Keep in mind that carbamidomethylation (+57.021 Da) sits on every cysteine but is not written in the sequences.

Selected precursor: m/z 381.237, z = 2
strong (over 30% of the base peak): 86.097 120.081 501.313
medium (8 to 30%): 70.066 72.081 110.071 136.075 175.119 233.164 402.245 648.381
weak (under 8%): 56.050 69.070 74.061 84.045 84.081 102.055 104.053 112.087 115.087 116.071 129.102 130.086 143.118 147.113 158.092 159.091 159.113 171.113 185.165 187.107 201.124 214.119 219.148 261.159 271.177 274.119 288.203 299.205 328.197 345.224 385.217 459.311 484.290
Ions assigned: 175.119 = y_1+ | 288.203 = y_2+ | 345.224 = y_3+ | 402.245 = y_4+ | 501.313 = y_5+ | 648.381 = y_6+ | 261.159 = b_2+ | 158.092 = y_1-NH3+ | 271.177 = y_2-NH3+ | 328.197 = y_3-NH3+ | 385.217 = y_4-NH3+ | 484.290 = y_5-NH3+ | 233.164 = a_2+ | 143.118 = internal GI-CO | 171.113 = internal GI | 214.119 = internal VGG | 72.081 = V immonium | 86.097 = L/I immonium | 112.087 = R-NH3 immonium | 120.081 = F immonium
First choice: IFVGGIR (0.99)
Mods: none
Elemental formula: C36H60N10O8
Backbone bonds with an ion: 6 of 6
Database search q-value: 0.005
Neutral mass: 760.459 Da
Residues whose order the peaks leave open: none

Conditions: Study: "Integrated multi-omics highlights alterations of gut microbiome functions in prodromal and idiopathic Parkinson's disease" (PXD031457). Recorded for this sample: organism: human gut metagenome; material: feces. Proteins were proteolysed with trypsin. These spectra were measured on Q Exactive HF.